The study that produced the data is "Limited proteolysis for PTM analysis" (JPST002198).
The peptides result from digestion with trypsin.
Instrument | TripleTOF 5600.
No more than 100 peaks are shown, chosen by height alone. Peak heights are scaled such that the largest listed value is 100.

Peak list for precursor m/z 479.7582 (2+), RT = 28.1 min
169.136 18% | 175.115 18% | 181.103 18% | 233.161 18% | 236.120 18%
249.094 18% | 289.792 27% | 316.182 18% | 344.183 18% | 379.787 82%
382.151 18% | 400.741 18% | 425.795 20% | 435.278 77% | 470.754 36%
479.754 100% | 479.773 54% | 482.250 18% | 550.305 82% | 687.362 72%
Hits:
1. GTLHDFLR, probable
Theoretical neutral mass: 957.5032 Da | Organism: Escherichia coli | Precursor neutral mass: 957.502 Da
Assigned peaks:
| m/z | ion |
|---|---|
| 344.183 | y5 2+ |
| 435.278 | y3 |
| 470.754 | precursor-H2O 2+ |
| 550.305 | y4 |
| 687.362 | y5 |